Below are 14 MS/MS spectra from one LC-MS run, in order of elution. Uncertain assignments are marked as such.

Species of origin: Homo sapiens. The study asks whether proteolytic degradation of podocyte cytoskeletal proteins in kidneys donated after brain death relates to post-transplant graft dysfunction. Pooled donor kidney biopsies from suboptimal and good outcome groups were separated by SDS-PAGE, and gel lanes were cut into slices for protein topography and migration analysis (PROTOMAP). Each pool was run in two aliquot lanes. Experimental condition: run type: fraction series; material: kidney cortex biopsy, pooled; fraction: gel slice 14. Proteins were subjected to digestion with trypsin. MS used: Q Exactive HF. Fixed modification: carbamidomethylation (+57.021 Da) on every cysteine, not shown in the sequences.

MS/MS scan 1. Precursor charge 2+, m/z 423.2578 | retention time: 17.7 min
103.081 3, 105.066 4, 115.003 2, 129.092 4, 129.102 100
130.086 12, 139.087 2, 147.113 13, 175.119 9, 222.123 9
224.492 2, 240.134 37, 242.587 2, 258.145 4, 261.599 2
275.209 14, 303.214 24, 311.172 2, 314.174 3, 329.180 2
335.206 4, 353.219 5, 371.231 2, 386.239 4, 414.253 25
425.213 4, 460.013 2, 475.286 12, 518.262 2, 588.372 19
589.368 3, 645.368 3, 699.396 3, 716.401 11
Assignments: 147.113 -> y1 +K, 275.209 -> y2 +K, 475.286 -> y4 +AE, 588.372 -> y5 +L, 258.145 -> b2 +EK, 371.231 -> b3 +L, 699.396 -> b6 +AEK, 129.102 -> y1-18, 130.086 -> y1-17, 386.239 -> y3-18, 240.134 -> b2-18, 353.219 -> b3-18, 414.253 -> precursor-18^2, 311.172 -> AEK-18 internal, 314.174 -> LAE internal, 329.180 -> AEK internal
Best hit: EKLAEKK (confidence 0.65); something else (confidence 0.35)

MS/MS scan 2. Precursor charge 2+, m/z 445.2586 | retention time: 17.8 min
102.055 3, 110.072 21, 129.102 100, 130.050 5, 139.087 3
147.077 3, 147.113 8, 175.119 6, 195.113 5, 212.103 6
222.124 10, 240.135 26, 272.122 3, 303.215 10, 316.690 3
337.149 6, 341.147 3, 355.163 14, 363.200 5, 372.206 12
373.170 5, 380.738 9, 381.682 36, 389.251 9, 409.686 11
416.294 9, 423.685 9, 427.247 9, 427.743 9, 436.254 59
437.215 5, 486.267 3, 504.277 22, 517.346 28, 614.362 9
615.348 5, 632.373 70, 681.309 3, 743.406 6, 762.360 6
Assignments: 147.113 -> y1 +K, 303.215 -> y2 +R, 416.294 -> y3 +I, 517.346 -> y4 +T, 632.373 -> y5 +D, 316.690 -> y5^2, 380.738 -> y6^2 +K, 373.170 -> b3 +EKD, 743.406 -> b6 +TIR, 372.206 -> b6^2, 129.102 -> y1-18, 614.362 -> y5-18, 615.348 -> y5-17, 240.135 -> b2-18, 355.163 -> b3-18, 363.200 -> b6-18^2, 102.055 -> a1, 436.254 -> precursor-18^2, 486.267 -> DTIR internal
Best hit: EKDTIRK (confidence 0.99)
Modified residues: none | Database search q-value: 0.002 | Residues whose order the peaks leave open: none

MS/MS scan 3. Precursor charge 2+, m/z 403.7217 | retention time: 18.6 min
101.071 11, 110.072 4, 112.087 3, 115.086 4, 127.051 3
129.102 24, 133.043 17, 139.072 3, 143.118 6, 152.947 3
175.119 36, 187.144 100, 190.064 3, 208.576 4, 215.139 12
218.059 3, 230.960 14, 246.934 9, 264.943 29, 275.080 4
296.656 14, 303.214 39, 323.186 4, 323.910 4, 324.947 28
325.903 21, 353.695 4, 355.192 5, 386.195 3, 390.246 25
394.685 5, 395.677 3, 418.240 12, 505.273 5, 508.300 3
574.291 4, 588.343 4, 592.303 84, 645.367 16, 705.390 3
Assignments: 175.119 -> y1 +R, 390.246 -> y3 +KS, 505.273 -> y4 +D, 592.303 -> y5 +S, 296.656 -> y5^2, 705.390 -> y6 +L, 215.139 -> b2 +TL, 574.291 -> y5-18, 187.144 -> a2, 112.087 -> R-17 immonium
Best hit: TLSDKSR (confidence 0.99)
Modified residues: none | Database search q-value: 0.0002 | Residues whose order the peaks leave open: K5-S6

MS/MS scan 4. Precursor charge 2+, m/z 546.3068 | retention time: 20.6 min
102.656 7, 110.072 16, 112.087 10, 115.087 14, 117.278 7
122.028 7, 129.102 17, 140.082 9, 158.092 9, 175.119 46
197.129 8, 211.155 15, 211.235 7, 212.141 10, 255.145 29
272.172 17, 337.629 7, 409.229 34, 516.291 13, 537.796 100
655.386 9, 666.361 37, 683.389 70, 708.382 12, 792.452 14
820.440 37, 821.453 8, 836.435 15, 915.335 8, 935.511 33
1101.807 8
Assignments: 175.119 -> y1 +R, 272.172 -> y2 +P, 409.229 -> y3 +H, 708.382 -> y6 +VAE, 836.435 -> y7 +Q, 935.511 -> y8 +V, 683.389 -> b6, 820.440 -> b7 +H, 158.092 -> y1-17, 255.145 -> y2-17, 666.361 -> b6-17, 655.386 -> a6, 792.452 -> a7, 537.796 -> precursor-17^2, 110.072 -> H immonium, 112.087 -> R-17 immonium
Best hit: RVQVAEHPR (confidence 0.99)
Modified residues: none | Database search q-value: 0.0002 | Residues whose order the peaks leave open: V4-E6

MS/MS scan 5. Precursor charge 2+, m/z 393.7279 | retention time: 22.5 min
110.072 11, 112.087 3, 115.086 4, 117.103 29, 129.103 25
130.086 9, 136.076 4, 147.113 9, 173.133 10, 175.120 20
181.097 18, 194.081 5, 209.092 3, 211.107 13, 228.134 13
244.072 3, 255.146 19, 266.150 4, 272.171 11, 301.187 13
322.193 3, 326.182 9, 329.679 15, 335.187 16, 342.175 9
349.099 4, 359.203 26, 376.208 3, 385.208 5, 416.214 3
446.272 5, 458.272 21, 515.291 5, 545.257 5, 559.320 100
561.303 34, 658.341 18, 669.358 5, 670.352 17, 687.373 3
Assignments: 175.120 -> y1 +R, 272.171 -> y2 +P, 359.203 -> y3 +S, 458.272 -> y4 +V, 559.320 -> y5 +T, 687.373 -> y6 +Q, 228.134 -> b2 +VQ, 255.146 -> y2-17, 342.175 -> y3-17, 670.352 -> y6-17, 335.187 -> y6-18^2, 211.107 -> b2-17, 301.187 -> a3, 385.208 -> TVSP internal, 416.214 -> QTVS internal, 112.087 -> R-17 immonium
Best hit: VQTVSPR (confidence 0.99)
Modified residues: none | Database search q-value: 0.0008 | Residues whose order the peaks leave open: none

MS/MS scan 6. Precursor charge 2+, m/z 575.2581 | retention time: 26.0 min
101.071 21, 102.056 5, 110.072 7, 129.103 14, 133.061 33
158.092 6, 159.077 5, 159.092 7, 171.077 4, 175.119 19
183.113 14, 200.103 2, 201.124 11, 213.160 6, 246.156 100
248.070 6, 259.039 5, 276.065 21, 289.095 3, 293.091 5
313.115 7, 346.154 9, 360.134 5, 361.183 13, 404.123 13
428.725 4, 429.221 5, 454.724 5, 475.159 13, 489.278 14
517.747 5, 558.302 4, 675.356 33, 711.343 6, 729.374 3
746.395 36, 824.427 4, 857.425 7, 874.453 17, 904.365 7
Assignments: 175.119 -> y1 +R, 246.156 -> y2 +A, 361.183 -> y3 +D, 489.278 -> y4 +K, 675.356 -> y5 +W, 746.395 -> y6 +A, 874.453 -> y7 +Q, 517.747 -> y8^2 +C, 276.065 -> b2 +DC, 404.123 -> b3 +Q, 475.159 -> b4 +A, 904.365 -> b7 +WKD, 158.092 -> y1-17, 729.374 -> y6-17, 857.425 -> y7-17, 428.725 -> y7-18^2, 429.221 -> y7-17^2, 248.070 -> a2, 200.103 -> QA internal, 289.095 -> CQ internal, 360.134 -> CQA internal, 101.071 -> Q immonium, 159.092 -> W immonium
Best hit: DCQAWKDAR (confidence 0.99)
Modified residues: only the fixed ones | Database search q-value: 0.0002 | Residues whose order the peaks leave open: none

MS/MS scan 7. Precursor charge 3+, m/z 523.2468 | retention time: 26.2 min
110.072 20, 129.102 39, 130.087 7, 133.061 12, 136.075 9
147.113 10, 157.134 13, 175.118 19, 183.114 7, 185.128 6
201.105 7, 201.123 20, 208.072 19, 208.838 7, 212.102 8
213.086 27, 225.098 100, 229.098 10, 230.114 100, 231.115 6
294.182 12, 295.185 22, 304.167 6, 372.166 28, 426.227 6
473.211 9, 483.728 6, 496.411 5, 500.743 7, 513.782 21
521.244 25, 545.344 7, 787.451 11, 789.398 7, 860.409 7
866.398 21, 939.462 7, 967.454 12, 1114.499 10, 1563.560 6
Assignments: 133.061 -> y1 +N, 230.114 -> y2 +P, 225.098 -> b2 +SH, 372.166 -> b3 +F, 473.211 -> b4 +T, 521.244 -> b9^2, 212.102 -> y2-18, 213.086 -> y2-17, 866.398 -> y8-18, 110.072 -> H immonium, 231.115 -> y2+i
Best hit: SHFTPNSRNPAEPN (confidence 0.90)
Modified residues: none | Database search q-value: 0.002 | Residues whose order the peaks leave open: S1-H2, P5-N9, P10-E12

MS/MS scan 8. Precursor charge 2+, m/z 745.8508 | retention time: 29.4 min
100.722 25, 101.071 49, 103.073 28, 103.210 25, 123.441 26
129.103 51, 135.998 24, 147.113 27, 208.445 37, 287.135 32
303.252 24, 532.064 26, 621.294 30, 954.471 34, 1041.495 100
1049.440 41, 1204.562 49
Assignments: 147.113 -> y1 +K, 621.294 -> y5, 954.471 -> y8 +GIY, 1041.495 -> y9 +S, 1204.562 -> y10 +Y, 287.135 -> b3 +TGQ, 129.103 -> y1-18, 101.071 -> Q immonium
Best hit: TGQYSGIYDCAKK (confidence 0.90)
Modified residues: only the fixed ones | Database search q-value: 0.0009 | Residues whose order the peaks leave open: T1-Q3, G6-Y8, D9-K12

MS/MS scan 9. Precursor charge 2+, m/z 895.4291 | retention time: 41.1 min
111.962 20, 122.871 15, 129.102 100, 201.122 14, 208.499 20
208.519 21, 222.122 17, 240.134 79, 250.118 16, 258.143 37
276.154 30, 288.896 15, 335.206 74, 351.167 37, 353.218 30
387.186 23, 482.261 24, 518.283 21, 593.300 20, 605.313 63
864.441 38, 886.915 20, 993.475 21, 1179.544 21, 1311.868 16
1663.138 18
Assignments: 276.154 -> y2 +EK, 518.283 -> y4 +LE, 605.313 -> y5 +S, 864.441 -> y7 +MK, 1179.544 -> y10 +DAE, 240.134 -> b2 +(-17.03)-QK, 353.218 -> b3 +L, 482.261 -> b4 +E, 129.102 -> y1-18, 258.143 -> y2-18, 387.186 -> y3-18, 222.122 -> b2-18, 335.206 -> b3-18, 886.915 -> precursor-17^2, 201.122 -> SL internal
Best hit: (-17.03)-QKLEEDAEMKSLEEK (confidence 0.99)
Modified residues: cyclisation to pyroglutamate on the N-terminus | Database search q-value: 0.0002 | Residues whose order the peaks leave open: Q1-K2, D6-E8, M9-K10, L12-E13, E14-K15

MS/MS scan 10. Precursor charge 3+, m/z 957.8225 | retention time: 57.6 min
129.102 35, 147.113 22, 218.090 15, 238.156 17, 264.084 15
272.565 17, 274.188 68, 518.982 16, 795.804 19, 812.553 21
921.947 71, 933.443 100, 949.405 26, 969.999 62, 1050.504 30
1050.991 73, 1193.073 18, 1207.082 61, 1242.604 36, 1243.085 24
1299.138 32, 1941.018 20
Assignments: 147.113 -> y1 +K, 969.999 -> y17^2, 933.443 -> b9, 921.947 -> b17^2, 1050.504 -> b19^2 +QE, 1207.082 -> b22^2 +LAE, 1242.604 -> b23^2 +A, 1299.138 -> b24^2 +L, 129.102 -> y1-18
Best hit: LAYGAGREDVRPEEIADQELAEALQK (confidence 0.90)
Modified residues: none | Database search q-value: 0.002 | Residues whose order the peaks leave open: L1-D9, V10-D17, Q18-E19, L20-E22

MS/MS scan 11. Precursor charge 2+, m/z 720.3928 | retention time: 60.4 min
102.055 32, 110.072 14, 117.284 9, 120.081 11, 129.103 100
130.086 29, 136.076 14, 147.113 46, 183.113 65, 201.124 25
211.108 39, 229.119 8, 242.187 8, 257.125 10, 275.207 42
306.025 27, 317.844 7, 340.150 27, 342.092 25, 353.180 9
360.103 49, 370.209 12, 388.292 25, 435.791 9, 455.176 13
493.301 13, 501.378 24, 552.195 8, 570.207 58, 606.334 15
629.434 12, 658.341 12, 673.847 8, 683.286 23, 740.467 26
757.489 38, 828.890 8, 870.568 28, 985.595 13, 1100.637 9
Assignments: 147.113 -> y1 +K, 275.207 -> y2 +K, 388.292 -> y3 +L, 501.378 -> y4 +L, 629.434 -> y5 +Q, 757.489 -> y6 +Q, 870.568 -> y7 +I, 435.791 -> y7^2, 985.595 -> y8 +D, 493.301 -> y8^2, 1100.637 -> y9 +D, 211.108 -> b2 +(-17.03)-QV, 340.150 -> b3 +E, 455.176 -> b4 +D, 570.207 -> b5 +D, 683.286 -> b6 +I, 129.103 -> y1-18, 130.086 -> y1-17, 740.467 -> y6-17, 606.334 -> y10-18^2, 552.195 -> b5-18, 183.113 -> a2, 201.124 -> VE-28 internal, 229.119 -> VE internal, 242.187 -> LK internal, 257.125 -> QQ internal, 342.092 -> EDD-18 internal, 360.103 -> EDD internal, 370.209 -> IQQ internal, 102.055 -> E immonium
Best hit: (-17.03)-QVEDDIQQLLKK (confidence 0.99)
Modified residues: cyclisation to pyroglutamate on the N-terminus | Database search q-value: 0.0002 | Residues whose order the peaks leave open: Q1-V2

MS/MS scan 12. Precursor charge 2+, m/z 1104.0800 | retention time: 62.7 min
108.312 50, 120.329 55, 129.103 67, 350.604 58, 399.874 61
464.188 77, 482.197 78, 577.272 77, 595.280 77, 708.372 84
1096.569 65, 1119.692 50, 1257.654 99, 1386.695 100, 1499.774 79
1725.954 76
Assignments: 1257.654 -> y11, 1386.695 -> y12 +E, 1499.774 -> y13 +L, 1725.954 -> y15 +LL, 482.197 -> b5, 595.280 -> b6 +L, 708.372 -> b7 +L, 464.188 -> b5-18, 577.272 -> b6-18
Best hit: (+42.01)-ASGHSLLLENAQQVVLVCAR (confidence 0.90)
Modified residues: acetylation on the N-terminus | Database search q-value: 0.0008 | Residues whose order the peaks leave open: A1-S5, N10-R20

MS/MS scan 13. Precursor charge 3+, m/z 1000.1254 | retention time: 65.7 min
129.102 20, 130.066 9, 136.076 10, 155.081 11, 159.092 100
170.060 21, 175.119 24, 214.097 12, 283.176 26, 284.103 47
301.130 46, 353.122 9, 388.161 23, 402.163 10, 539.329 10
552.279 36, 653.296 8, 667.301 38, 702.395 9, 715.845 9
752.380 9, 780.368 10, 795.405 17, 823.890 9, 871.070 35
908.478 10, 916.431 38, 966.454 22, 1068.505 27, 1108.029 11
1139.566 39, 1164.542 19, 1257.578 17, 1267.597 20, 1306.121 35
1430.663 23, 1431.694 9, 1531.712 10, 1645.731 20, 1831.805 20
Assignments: 175.119 -> y1 +R, 552.279 -> y4 +TFE, 667.301 -> y5 +D, 795.405 -> y6 +K, 908.478 -> y7 +L, 1068.505 -> y8 +C, 1139.566 -> y9 +A, 1267.597 -> y10 +Q, 1430.663 -> y11 +Y, 715.845 -> y11^2, 1531.712 -> y12 +T, 1645.731 -> y13 +N, 916.431 -> y14^2 +W, 1164.542 -> y19^2, 1257.578 -> y21^2 +GE, 1306.121 -> y22^2 +P, 871.070 -> y22^3, 301.130 -> b2 +WN, 388.161 -> b3 +S, 284.103 -> b2-17, 155.081 -> PG internal, 136.076 -> Y immonium, 159.092 -> W immonium
Best hit: WNSPGEGGPWVWNTYQACLKDTFER (confidence 0.99)
Modified residues: only the fixed ones | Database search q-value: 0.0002 | Residues whose order the peaks leave open: W1-N2, G5-E6, G7-V11, T22-E24

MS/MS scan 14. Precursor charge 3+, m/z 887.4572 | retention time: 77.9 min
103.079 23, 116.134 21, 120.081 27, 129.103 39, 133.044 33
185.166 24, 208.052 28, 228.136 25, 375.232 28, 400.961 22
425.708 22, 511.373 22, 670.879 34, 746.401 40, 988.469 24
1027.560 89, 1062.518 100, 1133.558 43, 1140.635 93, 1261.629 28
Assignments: 375.232 -> y3 +LSR, 746.401 -> y6 +LEE, 1062.518 -> y9 +GCV, 1133.558 -> y10 +A, 1027.560 -> b10, 1140.635 -> b11 +L, 988.469 -> y8-17, 185.166 -> a2, 120.081 -> F immonium, 133.044 -> C(cam) immonium
Best hit: VLSFHSVSGILVCQAGCVLEELSR (confidence 0.90)
Modified residues: only the fixed ones | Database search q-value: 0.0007 | Residues whose order the peaks leave open: V1-I10, V12-Q14, G16-V18, L19-E21, L22-R24